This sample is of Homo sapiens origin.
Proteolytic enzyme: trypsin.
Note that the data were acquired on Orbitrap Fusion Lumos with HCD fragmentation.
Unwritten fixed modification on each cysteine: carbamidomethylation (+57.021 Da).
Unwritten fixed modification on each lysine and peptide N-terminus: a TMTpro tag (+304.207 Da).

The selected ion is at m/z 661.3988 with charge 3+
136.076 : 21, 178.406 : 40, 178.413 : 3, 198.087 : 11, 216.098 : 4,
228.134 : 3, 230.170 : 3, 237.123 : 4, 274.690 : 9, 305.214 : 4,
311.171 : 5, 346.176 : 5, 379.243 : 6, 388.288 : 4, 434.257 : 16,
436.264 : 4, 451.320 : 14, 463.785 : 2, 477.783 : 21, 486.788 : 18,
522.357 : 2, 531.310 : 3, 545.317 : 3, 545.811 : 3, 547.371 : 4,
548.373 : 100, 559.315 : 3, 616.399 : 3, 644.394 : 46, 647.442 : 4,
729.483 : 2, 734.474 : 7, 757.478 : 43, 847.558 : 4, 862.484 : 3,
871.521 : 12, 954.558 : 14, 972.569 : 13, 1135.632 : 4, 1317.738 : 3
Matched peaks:
ion	m/z
y2	548.373
b3	644.394
b4	757.478
immonium Y	136.076
b1	434.257
b6-H2O	954.558
y1	451.320
b6	972.569
b5	871.521
int NT-H2O	198.087
y2++	274.690
y4	734.474
int NT	216.098
b7	1135.632
y3	647.442
y5	847.558
cleaved tag	305.214
int IN	228.134
b9-H2O	1317.738
b2	531.310
a3	616.399
a4	729.483
Interpretation: EPLINTYISVPK
Match confidence: 0.99
Other contenders: nothing close
Mods: only the fixed ones
Chemical formula: C80[13C]14H154N16[15N]4O25
Precursor mass error: +0.0 ppm
Explained intensity: 72%
Backbone bonds with an ion: 11 of 11
Source protein: Trafficking protein particle complex subunit 5 (TRAPPC5, Q8IUR0)
Organism: Homo sapiens
Stretches of unproven order: none